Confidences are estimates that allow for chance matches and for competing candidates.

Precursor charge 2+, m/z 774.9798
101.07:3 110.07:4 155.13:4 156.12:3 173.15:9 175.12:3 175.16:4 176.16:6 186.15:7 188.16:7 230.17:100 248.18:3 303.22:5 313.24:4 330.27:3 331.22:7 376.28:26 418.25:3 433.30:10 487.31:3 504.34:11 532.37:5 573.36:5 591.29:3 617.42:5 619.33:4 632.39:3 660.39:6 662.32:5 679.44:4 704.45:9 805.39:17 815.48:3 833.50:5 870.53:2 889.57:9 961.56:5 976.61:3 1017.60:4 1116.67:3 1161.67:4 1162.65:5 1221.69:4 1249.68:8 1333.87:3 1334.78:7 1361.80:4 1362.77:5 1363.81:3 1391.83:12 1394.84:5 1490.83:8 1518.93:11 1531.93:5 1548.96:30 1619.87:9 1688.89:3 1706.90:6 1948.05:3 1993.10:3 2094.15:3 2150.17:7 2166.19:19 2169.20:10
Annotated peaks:
y1	376.28
y2	433.30
y3	532.37
y4	679.44
y6	889.57
y7	976.61
y8	1333.87
b3	573.36
b4	660.39
b6	870.53
b7	1017.60
b8	1116.67
a4	632.39
precursor	1548.96
whole tag	230.17
Peptide call: NTK(tmt)SPLFVGK(tmt)
Confidence in the match: 0.99
Formula: C66[13C]8H123N15[15N]2O18 | Theoretical neutral mass: 1547.9441 Da | Share of listed intensity explained: 42% | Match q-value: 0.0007 | Source protein: Alpha-1-antiproteinase (SERPINA1, P34955) | Position in protein: 400-409

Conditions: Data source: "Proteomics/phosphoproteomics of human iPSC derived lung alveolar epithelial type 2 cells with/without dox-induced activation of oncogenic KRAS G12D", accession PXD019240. Source species: Homo sapiens. The sample: strain: iPSC line with NKX2-1 GFP and SFTPC tdTomato reporters; material: iPSC-derived alveolar epithelial type 2 cells; genotype: doxycycline-inducible KRAS G12D in AAVS1; extract: whole proteome; tmt mix: doxycycline vs vehicle. The protease here was trypsin. The experiment used Q Exactive HF-X as its mass spectrometer. Fragment peaks have been charge-reduced to 1+ wherever their charge could be determined.